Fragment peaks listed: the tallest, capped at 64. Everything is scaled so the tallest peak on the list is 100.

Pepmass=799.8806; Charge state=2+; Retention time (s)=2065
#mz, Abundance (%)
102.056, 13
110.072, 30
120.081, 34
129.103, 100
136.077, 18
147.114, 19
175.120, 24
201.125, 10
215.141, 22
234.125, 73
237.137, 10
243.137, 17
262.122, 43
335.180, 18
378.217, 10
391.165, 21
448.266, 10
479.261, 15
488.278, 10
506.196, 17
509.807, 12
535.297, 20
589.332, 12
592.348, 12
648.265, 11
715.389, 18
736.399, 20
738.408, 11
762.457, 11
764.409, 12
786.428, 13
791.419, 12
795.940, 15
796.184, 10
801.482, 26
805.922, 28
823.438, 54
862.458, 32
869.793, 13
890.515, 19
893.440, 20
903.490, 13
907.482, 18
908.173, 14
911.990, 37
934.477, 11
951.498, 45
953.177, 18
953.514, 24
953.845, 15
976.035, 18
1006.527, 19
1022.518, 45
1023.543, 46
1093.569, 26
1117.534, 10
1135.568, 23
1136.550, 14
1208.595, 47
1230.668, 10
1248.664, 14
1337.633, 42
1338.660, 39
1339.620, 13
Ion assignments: a2 234.125 | y7 823.438 | y11 1208.595 | y8 951.498 | y9 1022.518 | b2 262.122 | y12 1337.633 | immonium F 120.081 | y10 1093.569 | y1 175.120 | b3 391.165 | y6 736.399 | b4 506.196 | immonium E 102.056 | y5 589.332 | y8-17 934.477 | b6 648.265 | y4 488.278
Putative IDs:
- NFEDAAQSFTELAR | 0.99
Theoretical neutral mass: 1597.7372 Da
Mass error: +5.9 ppm
Share of listed intensity explained: 38%
Source protein: Cell entry protein (C3Y92_05460, A0A4P6HNJ0)
Residues: 238-251
Measured neutral mass: 1597.747 Da
Order taken from the database: N1-F2, E11-A13

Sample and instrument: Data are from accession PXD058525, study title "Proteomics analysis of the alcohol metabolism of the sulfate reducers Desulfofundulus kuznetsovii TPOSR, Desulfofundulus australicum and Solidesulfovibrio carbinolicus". Conditions of this sample: material: cells; genotype: wild type; treatment: electron donor: ethanol; dose: 20 mM; medium: sulfate basal medium with cobalt and vitamin B12; time: mid-exponential phase. Enzymatic digestion was performed using trypsin. How were the spectra acquired? On Orbitrap Exploris 480, using HCD.